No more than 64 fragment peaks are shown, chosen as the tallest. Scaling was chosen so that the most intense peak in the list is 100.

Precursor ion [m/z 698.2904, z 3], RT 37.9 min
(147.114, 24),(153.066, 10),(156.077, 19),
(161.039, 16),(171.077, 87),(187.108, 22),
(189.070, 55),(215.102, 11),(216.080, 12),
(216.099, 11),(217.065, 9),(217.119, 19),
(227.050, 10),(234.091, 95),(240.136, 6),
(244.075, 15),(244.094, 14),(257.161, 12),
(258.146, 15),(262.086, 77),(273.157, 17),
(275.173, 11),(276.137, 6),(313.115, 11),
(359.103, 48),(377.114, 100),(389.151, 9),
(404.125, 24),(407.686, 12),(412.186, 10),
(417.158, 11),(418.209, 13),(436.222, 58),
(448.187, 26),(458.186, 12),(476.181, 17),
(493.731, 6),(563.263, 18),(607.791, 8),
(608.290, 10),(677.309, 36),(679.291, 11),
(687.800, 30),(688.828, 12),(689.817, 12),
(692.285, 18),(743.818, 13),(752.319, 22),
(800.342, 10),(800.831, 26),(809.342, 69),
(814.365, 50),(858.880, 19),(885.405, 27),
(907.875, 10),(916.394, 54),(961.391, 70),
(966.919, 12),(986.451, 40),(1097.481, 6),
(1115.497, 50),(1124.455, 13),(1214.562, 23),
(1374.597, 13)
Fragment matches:
| m/z | ion |
|---|---|
| 147.114 | y1 |
| 275.173 | y2 |
| 563.263 | y4 |
| 677.309 | y5 |
| 814.365 | y6 |
| 407.686 | y6^2 |
| 885.405 | y7 |
| 986.451 | y8 |
| 493.731 | y8^2 |
| 1115.497 | y9 |
| 1214.562 | y10 |
| 607.791 | y10^2 |
| 1374.597 | y11 |
| 687.800 | y11^2 |
| 752.319 | y12^2 |
| 809.342 | y13^2 |
| 858.880 | y14^2 |
| 916.394 | y15^2 |
| 966.919 | y16^2 |
| 262.086 | b2 |
| 377.114 | b3 |
| 476.181 | b4 |
| 257.161 | y2-H2O |
| 258.146 | y2-NH3 |
| 1097.481 | y9-H2O |
| 679.291 | y11-NH3^2 |
| 800.342 | y13-H2O^2 |
| 800.831 | y13-NH3^2 |
| 907.875 | y15-NH3^2 |
| 244.075 | b2-H2O |
| 359.103 | b3-H2O |
| 234.091 | a2 |
| 448.187 | a4 |
| 692.285 | precursor-H2O^3 |
| 187.108 | DV-CO internal |
| 215.102 | DV internal |
| 216.099 | NE-CO internal |
| 244.094 | NE internal |
| 389.151 | EC[Carbamidomethyl]V internal |
| 404.125 | NEC[Carbamidomethyl] internal |
| 417.158 | C[Carbamidomethyl]QQ internal |
| 608.290 | y10^2+i |
Match: C[Carbamidomethyl]TDVNEC[Carbamidomethyl]VETAHNC[Carbamidomethyl]QQK [99%]
Molecular formula: C80H129N27O33S3
Precursor mass error: +4.1 ppm
Explained intensity: 70%
Bond coverage: 15 of 16
Protein: Uncharacterized protein (NEMVEDRAFT_v1g209643, A7SBC1)
Protein positions: 242-258
Measured neutral mass: 2091.849 Da

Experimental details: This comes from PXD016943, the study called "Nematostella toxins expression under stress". Derived from Nematostella vectensis. Experimental condition: material: whole polyps (3 females pooled); strain: North Carolina population; treatment: control (20 °C, normal conditions). The digesting enzyme was trypsin. Acquired on Q Exactive with HCD.